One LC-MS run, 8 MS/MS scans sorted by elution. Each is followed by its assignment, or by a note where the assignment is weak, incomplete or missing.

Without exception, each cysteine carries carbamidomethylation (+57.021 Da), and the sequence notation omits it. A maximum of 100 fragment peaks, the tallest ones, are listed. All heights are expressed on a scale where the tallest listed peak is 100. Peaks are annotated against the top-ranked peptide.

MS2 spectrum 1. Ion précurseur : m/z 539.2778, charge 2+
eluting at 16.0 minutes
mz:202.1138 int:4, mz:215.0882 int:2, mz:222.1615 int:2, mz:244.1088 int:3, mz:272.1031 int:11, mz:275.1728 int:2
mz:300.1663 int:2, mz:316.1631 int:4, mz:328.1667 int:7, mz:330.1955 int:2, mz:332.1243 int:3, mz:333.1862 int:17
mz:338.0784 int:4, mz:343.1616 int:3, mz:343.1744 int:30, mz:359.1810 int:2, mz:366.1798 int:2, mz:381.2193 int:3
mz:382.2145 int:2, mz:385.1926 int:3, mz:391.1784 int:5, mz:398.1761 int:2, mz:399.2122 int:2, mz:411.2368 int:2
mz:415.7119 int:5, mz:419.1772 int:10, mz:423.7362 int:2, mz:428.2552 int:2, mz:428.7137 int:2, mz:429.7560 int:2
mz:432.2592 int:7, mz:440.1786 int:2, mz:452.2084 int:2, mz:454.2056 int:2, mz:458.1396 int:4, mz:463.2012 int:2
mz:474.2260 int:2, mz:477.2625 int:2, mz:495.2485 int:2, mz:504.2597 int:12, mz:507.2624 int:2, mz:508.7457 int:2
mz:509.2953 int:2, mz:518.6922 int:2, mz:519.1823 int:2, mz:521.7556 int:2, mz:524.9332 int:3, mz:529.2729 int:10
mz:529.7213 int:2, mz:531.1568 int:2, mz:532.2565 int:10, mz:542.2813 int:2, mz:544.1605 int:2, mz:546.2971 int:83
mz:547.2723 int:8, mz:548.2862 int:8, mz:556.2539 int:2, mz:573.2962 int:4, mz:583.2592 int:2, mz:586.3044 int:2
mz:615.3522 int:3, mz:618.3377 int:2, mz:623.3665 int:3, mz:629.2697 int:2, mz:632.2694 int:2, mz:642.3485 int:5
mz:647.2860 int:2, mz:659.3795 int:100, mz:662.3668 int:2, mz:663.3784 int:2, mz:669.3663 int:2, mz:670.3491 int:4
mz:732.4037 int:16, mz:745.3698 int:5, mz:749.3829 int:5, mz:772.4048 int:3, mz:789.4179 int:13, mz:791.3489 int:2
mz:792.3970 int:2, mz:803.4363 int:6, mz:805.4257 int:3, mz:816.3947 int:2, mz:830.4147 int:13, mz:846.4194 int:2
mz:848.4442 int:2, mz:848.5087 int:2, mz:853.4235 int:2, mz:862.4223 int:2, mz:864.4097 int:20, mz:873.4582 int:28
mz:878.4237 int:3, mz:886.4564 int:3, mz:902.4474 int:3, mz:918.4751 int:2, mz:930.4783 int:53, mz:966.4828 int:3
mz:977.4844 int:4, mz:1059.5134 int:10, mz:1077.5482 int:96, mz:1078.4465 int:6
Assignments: y3 (333.1862) | y4 (432.2592) | y5 (546.2971) | y6 (659.3795) | y6^2 (330.1955) | y8 (873.4582) | y9 (930.4783) | b4 (419.1772) | b5 (532.2565) | b7 (745.3698) | b8 (846.4194) | y3-NH3 (316.1631) | y5-NH3 (529.2729) | y6-NH3 (642.3485) | y7-H2O (772.4048) | y8-NH3^2 (428.7137) | b6-NH3 (629.2697) | a4 (391.1784) | a5 (504.2597) | p (1077.5482) | internal GT(-18.01)M (272.1031) | internal T(-18.01)MI (328.1667)
Ranking:
1) FGT(-18.01)MINVTGR: high
Error: -2.5 ppm | Protein: Ferredoxin (Amuc_1611, B2ULY7) | Position in protein: 464-473 | Order taken from the database: T3-M4, G9-R10

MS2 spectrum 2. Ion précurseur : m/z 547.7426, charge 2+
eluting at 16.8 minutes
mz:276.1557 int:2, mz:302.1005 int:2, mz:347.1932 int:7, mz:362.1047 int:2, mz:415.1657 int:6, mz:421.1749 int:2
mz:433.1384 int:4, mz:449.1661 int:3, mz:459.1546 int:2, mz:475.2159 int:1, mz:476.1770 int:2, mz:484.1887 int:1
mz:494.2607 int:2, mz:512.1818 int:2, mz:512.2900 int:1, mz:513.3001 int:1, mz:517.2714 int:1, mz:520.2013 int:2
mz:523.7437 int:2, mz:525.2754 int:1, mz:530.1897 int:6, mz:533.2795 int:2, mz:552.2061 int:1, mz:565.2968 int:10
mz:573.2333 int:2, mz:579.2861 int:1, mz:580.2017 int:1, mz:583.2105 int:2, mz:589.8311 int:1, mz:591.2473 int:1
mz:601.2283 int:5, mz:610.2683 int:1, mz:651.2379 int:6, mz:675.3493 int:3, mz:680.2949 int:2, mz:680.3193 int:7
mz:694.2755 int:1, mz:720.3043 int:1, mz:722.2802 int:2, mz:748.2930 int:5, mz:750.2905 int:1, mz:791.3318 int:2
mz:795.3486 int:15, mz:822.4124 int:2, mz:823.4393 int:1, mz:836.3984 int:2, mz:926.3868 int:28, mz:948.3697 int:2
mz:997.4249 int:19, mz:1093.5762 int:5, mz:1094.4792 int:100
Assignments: y2 (276.1557) | y3 (347.1932) | y4 (494.2607) | y5 (565.2968) | y6 (680.3193) | y7 (795.3486) | y8 (926.3868) | y9 (997.4249) | b4 (415.1657) | b5 (530.1897) | b6 (601.2283) | b7 (748.2930) | b9 (948.3697) | b5-H2O (512.1818) | b6-H2O (583.2105) | a6 (573.2333) | a7 (720.3043) | p (1094.4792) | internal AMDD (433.1384) | internal DDAF (449.1661)
Ranking:
1) PAMDDAFAEK: very high
Error: -4.0 ppm | Protein: Trigger factor (tig, B2UQZ3) | Position in protein: 255-264 | Order taken from the database: none

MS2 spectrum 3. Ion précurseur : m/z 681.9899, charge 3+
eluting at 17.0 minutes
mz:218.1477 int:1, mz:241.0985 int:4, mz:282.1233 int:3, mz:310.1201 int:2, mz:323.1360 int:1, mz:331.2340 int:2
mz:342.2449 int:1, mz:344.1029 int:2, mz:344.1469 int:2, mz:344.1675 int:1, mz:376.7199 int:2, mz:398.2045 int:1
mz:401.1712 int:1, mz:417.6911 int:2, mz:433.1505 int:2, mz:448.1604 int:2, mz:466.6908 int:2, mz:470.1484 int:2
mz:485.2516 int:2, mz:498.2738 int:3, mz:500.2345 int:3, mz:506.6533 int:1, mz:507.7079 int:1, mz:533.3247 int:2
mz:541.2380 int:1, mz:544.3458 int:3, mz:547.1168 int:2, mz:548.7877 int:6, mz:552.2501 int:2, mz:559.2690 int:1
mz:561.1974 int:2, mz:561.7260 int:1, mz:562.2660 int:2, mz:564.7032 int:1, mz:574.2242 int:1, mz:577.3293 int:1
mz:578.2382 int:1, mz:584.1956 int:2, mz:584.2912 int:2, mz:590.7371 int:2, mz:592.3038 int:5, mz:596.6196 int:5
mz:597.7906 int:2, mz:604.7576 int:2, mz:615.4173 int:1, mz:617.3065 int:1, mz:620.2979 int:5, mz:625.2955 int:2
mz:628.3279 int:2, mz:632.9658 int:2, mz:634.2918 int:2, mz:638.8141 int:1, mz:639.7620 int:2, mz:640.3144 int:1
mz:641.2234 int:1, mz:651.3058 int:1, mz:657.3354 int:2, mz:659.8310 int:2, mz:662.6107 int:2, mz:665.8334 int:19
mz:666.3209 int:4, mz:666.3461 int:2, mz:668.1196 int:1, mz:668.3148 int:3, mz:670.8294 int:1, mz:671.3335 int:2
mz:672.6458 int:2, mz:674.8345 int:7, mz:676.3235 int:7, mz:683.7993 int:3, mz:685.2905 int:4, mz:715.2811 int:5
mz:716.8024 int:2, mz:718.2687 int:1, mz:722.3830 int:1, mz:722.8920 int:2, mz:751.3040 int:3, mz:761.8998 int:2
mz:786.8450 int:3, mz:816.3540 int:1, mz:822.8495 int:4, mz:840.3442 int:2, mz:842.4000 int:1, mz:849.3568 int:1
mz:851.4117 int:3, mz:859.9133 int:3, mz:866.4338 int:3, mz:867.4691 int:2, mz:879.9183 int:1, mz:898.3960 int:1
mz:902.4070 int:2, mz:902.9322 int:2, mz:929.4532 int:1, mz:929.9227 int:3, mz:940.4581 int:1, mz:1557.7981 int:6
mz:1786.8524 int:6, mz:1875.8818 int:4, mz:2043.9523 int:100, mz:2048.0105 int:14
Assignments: no assignments
Ranking: unidentified

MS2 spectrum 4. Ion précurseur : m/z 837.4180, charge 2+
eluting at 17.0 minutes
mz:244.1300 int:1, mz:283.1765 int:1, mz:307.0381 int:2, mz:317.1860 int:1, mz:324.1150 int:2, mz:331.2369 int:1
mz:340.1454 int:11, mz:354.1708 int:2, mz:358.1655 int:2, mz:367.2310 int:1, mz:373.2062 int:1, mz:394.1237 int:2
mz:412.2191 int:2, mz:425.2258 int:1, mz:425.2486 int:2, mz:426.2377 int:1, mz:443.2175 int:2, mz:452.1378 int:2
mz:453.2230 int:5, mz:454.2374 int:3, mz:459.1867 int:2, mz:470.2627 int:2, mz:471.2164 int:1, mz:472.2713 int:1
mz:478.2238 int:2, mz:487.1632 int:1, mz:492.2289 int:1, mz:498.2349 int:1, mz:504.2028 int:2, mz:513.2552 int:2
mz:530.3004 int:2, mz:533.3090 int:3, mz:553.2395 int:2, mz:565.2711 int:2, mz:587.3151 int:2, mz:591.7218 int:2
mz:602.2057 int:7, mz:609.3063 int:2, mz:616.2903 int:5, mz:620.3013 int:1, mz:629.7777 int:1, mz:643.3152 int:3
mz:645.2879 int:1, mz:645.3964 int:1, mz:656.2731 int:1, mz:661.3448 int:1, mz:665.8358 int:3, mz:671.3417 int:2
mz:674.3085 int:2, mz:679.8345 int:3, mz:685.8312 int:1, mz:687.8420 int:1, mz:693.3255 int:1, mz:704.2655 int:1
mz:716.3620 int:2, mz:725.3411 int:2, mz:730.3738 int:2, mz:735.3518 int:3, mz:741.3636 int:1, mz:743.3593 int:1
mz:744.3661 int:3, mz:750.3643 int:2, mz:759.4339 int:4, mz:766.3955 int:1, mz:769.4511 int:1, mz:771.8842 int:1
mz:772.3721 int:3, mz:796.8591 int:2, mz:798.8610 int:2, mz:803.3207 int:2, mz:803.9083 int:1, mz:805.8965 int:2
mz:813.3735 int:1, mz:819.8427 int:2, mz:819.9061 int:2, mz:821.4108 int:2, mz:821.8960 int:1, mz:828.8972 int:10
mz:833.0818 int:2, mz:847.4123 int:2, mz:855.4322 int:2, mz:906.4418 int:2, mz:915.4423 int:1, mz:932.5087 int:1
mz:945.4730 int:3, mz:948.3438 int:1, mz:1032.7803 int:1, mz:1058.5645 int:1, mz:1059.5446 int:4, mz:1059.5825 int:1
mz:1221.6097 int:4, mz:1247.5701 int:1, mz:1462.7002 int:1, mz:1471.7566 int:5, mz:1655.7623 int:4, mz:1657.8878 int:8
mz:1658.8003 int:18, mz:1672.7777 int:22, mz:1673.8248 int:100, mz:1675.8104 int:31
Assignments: y3 (317.1860) | y5 (530.3004) | y6 (587.3151) | y9 (945.4730) | y10 (1058.5645) | y11 (1221.6097) | y13 (1471.7566) | b3 (340.1454) | b4 (453.2230) | b5 (616.2903) | b13^2 (743.3593) | b14^2 (771.8842) | b8-H2O^2 (471.2164) | p-NH3^2 (828.8972)
Ranking:
1) AMHIYLDDKGNVQGL: high
Error: -1.7 ppm | Protein: Formate--tetrahydrofolate ligase (fhs, B2UN63) | Position in protein: 543-557 | Order taken from the database: A1-M2, D7-K9, N11-V12

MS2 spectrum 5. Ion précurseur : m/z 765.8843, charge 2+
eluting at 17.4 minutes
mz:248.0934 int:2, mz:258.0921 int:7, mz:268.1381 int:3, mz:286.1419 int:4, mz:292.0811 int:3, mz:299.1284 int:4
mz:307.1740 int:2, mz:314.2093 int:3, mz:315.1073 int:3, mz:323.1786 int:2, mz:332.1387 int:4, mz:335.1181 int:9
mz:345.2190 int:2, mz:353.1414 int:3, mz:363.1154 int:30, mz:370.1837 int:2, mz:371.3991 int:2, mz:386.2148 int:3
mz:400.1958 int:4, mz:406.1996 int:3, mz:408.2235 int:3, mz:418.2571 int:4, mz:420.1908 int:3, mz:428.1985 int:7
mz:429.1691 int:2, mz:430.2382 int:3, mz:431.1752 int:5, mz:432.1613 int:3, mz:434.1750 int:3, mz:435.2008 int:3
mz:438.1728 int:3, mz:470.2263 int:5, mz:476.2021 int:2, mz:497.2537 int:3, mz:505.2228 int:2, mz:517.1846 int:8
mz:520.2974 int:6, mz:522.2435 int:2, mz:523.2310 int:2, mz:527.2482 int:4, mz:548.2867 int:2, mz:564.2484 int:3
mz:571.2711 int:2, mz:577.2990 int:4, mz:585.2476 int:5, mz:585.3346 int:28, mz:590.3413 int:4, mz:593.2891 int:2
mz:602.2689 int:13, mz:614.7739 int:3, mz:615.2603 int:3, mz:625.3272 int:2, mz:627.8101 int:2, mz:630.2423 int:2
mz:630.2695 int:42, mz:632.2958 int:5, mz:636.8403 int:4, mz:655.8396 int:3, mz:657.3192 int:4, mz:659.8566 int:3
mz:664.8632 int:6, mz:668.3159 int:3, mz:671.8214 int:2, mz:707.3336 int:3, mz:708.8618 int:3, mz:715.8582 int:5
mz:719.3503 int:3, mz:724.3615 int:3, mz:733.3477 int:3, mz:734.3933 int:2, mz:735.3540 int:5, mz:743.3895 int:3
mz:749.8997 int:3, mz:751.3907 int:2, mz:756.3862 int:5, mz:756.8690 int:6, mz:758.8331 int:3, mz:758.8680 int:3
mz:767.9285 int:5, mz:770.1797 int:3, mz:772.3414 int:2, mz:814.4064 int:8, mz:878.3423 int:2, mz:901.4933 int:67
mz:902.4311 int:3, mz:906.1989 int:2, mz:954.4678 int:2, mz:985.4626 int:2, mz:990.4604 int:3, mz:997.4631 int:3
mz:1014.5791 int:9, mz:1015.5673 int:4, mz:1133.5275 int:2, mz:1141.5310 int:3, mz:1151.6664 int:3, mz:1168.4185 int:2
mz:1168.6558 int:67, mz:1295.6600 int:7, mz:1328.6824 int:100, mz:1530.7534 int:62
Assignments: y4 (418.2571) | y6 (590.3413) | y9 (901.4933) | y10 (1014.5791) | y12 (1168.6558) | y13 (1328.6824) | b3 (363.1154) | b5 (517.1846) | b6 (630.2695) | y3-NH3 (314.2093) | y13-H2O^2 (655.8396) | a3 (335.1181) | p-H2O^2 (756.8690) | p (1530.7534) | internal PVDTAS (571.2711)
Ranking:
1) AMCPGLPVDTASIAK: low

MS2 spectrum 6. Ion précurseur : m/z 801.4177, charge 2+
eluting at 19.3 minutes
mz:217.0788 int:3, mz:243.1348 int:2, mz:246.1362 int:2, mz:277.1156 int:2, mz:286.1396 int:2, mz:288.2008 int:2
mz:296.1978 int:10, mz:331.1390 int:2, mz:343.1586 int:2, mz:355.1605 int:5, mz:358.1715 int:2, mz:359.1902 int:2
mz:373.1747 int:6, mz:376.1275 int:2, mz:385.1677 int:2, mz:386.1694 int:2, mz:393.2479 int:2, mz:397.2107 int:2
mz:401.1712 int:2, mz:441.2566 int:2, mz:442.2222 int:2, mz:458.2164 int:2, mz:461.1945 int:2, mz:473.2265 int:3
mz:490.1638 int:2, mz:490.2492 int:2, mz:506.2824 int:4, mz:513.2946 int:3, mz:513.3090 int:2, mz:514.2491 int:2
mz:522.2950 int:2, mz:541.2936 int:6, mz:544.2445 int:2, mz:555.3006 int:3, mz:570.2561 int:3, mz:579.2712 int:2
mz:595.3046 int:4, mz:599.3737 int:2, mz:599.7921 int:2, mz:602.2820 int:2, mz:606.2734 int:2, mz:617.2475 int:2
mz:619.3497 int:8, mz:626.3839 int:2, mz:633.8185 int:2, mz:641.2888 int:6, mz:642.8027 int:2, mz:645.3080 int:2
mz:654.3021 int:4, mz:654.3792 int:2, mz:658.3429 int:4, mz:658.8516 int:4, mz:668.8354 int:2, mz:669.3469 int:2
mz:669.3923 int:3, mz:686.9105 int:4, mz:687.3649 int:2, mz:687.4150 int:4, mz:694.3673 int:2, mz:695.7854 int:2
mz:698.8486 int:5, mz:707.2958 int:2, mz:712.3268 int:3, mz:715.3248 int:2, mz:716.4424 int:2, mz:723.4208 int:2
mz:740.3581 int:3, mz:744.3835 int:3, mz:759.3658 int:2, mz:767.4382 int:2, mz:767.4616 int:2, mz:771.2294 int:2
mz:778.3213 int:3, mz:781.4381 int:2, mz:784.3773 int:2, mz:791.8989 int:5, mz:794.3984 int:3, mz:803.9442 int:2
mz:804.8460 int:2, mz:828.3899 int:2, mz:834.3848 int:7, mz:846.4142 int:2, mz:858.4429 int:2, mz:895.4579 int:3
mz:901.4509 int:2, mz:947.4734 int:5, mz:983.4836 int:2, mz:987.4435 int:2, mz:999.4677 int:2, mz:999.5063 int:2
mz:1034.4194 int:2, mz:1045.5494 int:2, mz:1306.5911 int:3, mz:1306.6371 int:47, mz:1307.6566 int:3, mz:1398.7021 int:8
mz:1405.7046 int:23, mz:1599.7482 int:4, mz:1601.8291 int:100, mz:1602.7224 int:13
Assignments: y2 (288.2008) | y4 (522.2950) | y5 (619.3497) | y7 (895.4579) | y11 (1306.6371) | y12 (1405.7046) | b3 (296.1978) | b4 (393.2479) | b9 (983.4836) | y11-NH3^2 (645.3080) | y12-H2O^2 (694.3673) | y13-NH3^2 (744.3835) | p (1601.8291)
Ranking:
1) PVVPGEQEFPYAIR: very high
Error: -2.6 ppm | Protein: Polyribonucleotide nucleotidyltransferase (pnp, B2UNA9) | Position in protein: 414-427 | Order taken from the database: P1-V2, G5-Q7, E8-F9, Y11-A12, I13-R14

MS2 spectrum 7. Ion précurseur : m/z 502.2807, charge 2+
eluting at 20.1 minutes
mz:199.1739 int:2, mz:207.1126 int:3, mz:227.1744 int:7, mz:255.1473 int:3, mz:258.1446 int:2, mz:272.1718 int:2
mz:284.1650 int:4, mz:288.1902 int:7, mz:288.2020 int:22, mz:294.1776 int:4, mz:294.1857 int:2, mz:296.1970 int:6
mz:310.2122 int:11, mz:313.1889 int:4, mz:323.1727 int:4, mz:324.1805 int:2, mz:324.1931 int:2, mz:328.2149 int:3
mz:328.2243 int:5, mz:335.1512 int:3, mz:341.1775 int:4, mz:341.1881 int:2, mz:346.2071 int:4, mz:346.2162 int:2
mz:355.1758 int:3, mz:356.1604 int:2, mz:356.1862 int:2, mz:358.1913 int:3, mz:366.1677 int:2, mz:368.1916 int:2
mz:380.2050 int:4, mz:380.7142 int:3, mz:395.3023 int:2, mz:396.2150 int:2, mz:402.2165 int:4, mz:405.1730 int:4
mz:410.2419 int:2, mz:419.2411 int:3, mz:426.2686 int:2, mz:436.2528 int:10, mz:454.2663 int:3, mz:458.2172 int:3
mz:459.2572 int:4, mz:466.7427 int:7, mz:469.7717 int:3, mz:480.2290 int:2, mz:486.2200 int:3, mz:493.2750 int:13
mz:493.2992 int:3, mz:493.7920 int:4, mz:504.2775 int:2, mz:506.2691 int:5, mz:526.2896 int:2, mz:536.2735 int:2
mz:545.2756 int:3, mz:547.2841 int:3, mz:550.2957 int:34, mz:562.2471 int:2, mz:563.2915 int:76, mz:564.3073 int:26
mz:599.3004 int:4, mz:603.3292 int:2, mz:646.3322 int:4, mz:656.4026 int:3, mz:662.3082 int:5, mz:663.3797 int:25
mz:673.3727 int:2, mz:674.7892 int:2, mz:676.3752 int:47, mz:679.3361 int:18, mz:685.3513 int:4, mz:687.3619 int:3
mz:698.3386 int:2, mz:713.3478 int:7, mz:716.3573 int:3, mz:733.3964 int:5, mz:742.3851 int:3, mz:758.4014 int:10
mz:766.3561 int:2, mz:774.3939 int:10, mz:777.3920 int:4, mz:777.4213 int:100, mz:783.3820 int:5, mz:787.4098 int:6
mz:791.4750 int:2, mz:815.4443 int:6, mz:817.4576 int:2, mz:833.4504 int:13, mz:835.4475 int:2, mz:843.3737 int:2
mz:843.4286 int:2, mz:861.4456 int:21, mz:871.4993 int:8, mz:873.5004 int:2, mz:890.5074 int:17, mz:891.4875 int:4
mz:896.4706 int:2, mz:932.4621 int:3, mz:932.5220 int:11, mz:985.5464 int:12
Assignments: y2 (288.2020) | y4 (550.2957) | y5 (663.3797) | y7 (833.4504) | y8 (932.5220) | b3 (258.1446) | b4 (341.1775) | b5 (454.2663) | b7 (716.3573) | y7-H2O (815.4443) | b4-H2O (323.1727) | b5-H2O (436.2528) | b7-H2O (698.3386) | a5 (426.2686) | p-H2O^2 (493.2750)
Ranking:
1) AVST(-18.01)LFDLR: moderate
2) AVS(-18.01)TLFDLR: very low
Protein: Aminoglycoside phosphotransferase domain-containing protein (Amuc_0030, B2UL88) | Position in protein: 6-14

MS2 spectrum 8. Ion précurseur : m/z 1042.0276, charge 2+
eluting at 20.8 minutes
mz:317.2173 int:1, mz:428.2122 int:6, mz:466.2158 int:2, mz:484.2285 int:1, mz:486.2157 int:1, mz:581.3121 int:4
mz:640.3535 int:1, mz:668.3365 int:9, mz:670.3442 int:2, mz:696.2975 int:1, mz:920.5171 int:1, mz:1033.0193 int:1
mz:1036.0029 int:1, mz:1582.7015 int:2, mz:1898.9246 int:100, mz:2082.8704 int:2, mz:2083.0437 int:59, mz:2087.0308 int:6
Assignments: y3 (317.2173) | y8 (920.5171) | y18 (1898.9246) | b6 (581.3121) | b7 (668.3365) | p-H2O^2 (1033.0193) | p (2083.0437)
Ranking:
1) AIPPAMSPDAPDYVQNVLGK: high
Error: -2.4 ppm | Protein: Pyruvate flavodoxin/ferredoxin oxidoreductase domain protein (Amuc_0799, B2UQ98) | Position in protein: 639-658 | Order taken from the database: A1-I2, P3-M6, P8-D12, Y13-V17, L18-K20

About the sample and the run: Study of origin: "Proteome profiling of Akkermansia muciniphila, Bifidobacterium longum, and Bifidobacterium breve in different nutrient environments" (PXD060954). Source species: Akkermansia muciniphila ATCC BAA-835. Sample details: strain: ATCC BAA-835; treatment: monoculture; medium: BHI base medium; material: cell pellet; time: 24 h. The sample was digested using trypsin. The data come from timsTOF Pro.